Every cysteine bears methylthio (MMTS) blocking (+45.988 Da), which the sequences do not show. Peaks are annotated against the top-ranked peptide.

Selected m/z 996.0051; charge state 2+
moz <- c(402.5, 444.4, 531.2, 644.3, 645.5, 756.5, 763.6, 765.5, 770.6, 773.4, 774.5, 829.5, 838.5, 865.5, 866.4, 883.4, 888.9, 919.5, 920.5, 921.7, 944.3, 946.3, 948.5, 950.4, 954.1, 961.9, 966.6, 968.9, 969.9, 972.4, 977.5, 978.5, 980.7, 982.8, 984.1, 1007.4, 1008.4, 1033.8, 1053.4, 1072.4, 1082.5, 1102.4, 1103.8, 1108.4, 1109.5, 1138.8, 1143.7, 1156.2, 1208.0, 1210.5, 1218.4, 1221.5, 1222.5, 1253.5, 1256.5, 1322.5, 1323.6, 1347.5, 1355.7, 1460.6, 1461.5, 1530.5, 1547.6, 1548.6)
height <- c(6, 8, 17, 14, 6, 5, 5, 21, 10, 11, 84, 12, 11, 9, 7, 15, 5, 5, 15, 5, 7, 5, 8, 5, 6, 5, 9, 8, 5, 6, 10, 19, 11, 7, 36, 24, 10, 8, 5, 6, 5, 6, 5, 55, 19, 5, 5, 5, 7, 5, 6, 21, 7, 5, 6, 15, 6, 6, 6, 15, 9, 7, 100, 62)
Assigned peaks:
mz,ion
531.2,y4+
644.3,y5+
645.5,y5+ M+1
765.5,y13-H2O++
773.4,y6+
774.5,y13++
829.5,y14-H2O++
838.5,y14++
865.5,b8-H2O+
883.4,b8+
920.5,y7+
984.1,b9+
1007.4,y8+
1008.4,y8+ M+1
1053.4,b10-H2O+
1108.4,y9+
1109.5,y9+ M+1
1218.4,b11+
1221.5,y10+
1222.5,y10+ M+1
1322.5,y11+
1323.6,y11+ M+1
1347.5,b12+
1460.6,b13+
1461.5,b13+ M+1
1530.5,y13-NH3+
1547.6,y13+
1548.6,y13+ M+1
Proposed peptide: SDIQPQTLTSFEIELNR, confident, 99%
Theoretical neutral mass: 1990.0007 Da
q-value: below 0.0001
Organism: Bemisia tabaci
Residues the ladder does not order: S1-I3, P5-Q6, E14-R17

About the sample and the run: Organism(s): Bemisia tabaci. Digested with trypsin. The data come from LTQ Orbitrap Velos. MS2 resolution: low (0.5 m/z tolerance).